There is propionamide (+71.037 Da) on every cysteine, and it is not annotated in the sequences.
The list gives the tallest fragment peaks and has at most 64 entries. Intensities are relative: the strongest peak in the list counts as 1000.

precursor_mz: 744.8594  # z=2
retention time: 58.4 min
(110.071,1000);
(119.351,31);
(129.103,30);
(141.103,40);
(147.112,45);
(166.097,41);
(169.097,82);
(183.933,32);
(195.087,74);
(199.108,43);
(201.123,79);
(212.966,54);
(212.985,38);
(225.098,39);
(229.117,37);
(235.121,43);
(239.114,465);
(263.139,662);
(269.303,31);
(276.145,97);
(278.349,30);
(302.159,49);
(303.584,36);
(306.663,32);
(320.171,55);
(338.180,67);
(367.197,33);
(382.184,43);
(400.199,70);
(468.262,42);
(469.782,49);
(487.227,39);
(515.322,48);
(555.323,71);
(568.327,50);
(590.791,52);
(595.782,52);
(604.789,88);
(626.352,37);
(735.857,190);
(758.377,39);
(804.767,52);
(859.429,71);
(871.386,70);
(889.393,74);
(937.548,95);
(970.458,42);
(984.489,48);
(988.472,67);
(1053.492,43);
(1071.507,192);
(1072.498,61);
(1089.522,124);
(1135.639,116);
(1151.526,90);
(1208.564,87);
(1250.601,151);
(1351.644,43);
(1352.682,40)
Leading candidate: HTVYETGTLSHPF, near certain, 99%
Modifications: none | Calculated mass: 1487.7045 Da | Precursor error: -0.2 ppm | Bond coverage: 10 of 12 | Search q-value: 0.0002 | Taxon: Bos taurus | Peptide ends: one end was not made by the enzyme | Order taken from the database: G7-T8, P12-F13
Explained peaks: 110.071 = imm(H); 263.139 = y2; 239.114 = b2; 1071.507 = b10-H2O; 735.857 = p-H2O(2+); 1250.601 = y11; 1089.522 = b10; 1151.526 = y10; 604.789 = b11-H2O(2+); 1208.564 = b11-H2O; 201.123 = int TV; 889.393 = b8; 859.429 = y8; 400.199 = y3; 871.386 = b8-H2O; 988.472 = y9; 338.180 = b3; 320.171 = b3-H2O; 984.489 = b9-H2O; 1351.644 = y12; 382.184 = y3-H2O; 970.458 = y9-H2O; 758.377 = y7; 225.098 = int SH; 487.227 = y4

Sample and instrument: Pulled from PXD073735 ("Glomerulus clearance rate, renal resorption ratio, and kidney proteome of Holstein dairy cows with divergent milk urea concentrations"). The sample was obtained from Bos taurus. The peptides result from digestion with trypsin. The peptides were measured on Q Exactive HF.